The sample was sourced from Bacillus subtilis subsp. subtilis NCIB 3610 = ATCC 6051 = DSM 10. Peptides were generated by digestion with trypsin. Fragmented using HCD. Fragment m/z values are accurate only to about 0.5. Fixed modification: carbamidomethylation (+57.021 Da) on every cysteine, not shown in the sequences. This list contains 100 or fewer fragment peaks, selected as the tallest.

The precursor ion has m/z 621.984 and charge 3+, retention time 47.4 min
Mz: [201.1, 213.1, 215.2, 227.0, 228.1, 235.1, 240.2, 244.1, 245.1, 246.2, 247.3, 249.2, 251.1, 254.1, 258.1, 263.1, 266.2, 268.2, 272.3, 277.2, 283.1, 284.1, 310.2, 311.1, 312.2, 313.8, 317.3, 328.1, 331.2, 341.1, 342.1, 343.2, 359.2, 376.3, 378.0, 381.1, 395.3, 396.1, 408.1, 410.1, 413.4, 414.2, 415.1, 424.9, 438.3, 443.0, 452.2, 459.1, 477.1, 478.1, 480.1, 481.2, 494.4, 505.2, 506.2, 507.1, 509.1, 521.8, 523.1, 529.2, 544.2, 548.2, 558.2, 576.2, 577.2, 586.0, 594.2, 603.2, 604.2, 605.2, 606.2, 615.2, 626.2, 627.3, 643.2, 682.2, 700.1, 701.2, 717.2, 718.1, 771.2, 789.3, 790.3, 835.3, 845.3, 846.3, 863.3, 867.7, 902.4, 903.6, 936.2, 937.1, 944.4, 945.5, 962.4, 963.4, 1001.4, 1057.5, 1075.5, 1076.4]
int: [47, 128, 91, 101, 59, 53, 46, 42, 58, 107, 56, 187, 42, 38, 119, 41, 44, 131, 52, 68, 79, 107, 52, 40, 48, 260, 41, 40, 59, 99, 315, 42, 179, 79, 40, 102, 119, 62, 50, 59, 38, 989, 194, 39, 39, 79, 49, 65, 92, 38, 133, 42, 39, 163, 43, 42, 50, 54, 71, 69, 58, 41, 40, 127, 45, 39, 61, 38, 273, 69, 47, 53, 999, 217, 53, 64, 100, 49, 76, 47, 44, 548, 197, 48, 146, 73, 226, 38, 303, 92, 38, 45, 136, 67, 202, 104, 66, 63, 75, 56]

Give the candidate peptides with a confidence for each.
SGLTPEDYVIYPDPAVK
Est. probability: 99%

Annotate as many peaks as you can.
y2 (246.2), b3 (258.1), y6++ (313.8), b4-H2O (341.1), b4 (359.2), y7++ (395.3), y4 (414.2), y4 13C (415.1), y6 (626.2), y6 13C (627.3), b7 (700.1), b7 13C (701.2), y7 (789.3), y7 13C (790.3), b8-H2O (845.3), b8-H2O 13C (846.3), b8 (863.3), y8 (902.4), y8 13C (903.6), b9-H2O (944.4), b9-H2O 13C (945.5), b9 (962.4), b9 13C (963.4), b10 (1075.5), b10 13C (1076.4)

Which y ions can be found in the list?
y2, y4, y6, y7 and y8.

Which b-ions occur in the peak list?
b3, b4, b7, b8, b9 and b10.